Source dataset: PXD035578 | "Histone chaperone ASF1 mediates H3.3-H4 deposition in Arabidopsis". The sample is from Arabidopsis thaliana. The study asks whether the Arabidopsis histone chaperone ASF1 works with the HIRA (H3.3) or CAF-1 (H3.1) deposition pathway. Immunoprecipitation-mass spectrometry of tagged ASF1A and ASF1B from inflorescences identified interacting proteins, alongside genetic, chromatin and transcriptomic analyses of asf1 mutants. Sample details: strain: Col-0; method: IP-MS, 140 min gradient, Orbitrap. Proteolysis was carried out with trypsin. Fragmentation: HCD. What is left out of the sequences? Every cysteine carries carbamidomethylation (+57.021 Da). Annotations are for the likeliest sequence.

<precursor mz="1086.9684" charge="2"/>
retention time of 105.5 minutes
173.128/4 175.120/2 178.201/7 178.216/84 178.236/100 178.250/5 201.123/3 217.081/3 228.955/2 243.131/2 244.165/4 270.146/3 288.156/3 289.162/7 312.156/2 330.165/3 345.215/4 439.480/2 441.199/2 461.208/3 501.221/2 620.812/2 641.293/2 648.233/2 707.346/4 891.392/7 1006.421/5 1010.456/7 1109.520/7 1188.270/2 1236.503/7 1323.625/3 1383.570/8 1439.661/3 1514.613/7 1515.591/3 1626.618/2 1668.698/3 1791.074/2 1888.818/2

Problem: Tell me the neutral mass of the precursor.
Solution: It comes to 2171.922 Da, via (m/z − 1.00728) × 2.

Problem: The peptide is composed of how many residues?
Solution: Residues: 19.

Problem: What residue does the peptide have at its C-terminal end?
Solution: That is lysine (K).

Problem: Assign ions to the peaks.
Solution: 1383.570 [y(12)] | 1236.503 [y(11)] | 1514.613 [y(13)] | 891.392 [y(8)] | 1006.421 [y(9)] | 345.215 [y(3)] | 173.128 [a(2)] | 244.165 [y(2)] | 201.123 [b(2)] | 288.156 [b(3)] | 270.146 [b(3)-18] | 1626.618 [y(14)-17]

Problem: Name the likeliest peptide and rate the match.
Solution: SLSELEMFTEDGENMDTPK - 99%
Apparently also in the isolation window: GILGYTEDDVVSTDFVGDNR (2+, m/z 1086.51): 175.120 [y(1)] | 289.162 [y(2)] | 461.208 [y(4)] | 707.346 [y(6)] | 1010.456 [y(9)] | 1109.520 [y(10)] | 1323.625 [y(12)] | 1888.818 [y(17)]